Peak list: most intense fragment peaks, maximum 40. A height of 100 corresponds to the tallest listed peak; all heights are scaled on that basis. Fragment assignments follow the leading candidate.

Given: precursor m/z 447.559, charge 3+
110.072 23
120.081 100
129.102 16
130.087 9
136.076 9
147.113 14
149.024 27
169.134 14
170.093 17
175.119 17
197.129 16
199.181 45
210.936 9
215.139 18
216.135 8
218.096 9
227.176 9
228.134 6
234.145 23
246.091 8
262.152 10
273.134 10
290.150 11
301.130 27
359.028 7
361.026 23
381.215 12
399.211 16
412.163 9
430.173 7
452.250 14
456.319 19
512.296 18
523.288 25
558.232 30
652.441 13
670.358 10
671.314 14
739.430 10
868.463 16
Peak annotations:
y1 +K: 147.113
y2 +S: 234.145
y3 +F: 381.215
y4 +A: 452.250
y5 +A: 523.288
y6 +F: 670.358
b2 +HY: 301.130
b3 +E: 430.173
b4 +Q: 558.232
b5 +L: 671.314
y1-H2O: 129.102
y1-NH3: 130.087
y2-H2O: 216.135
b3-H2O: 412.163
a2: 273.134
FAA internal: 290.150
immonium H: 110.072
immonium F: 120.081
immonium Y: 136.076
Putative IDs:
1) HYEQLFAAFSK (99%)
Theoretical neutral mass: 1339.6561 Da
Cleavages seen: 9 of 10
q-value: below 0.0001
Protein's organism: Bacillus subtilis
Neutral mass: 1339.655 Da
Residues the ladder does not order: H1-Y2

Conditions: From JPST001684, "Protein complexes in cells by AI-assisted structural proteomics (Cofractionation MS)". The sample was taken from Bacillus subtilis subsp. subtilis str. 168. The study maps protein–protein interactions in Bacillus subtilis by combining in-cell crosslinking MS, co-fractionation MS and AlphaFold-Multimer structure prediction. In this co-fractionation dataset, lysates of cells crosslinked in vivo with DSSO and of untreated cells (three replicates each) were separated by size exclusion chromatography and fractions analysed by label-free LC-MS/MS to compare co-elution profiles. Sample conditions: strain: 168. Digestion enzyme: trypsin. The experiment used Q Exactive as its mass spectrometer.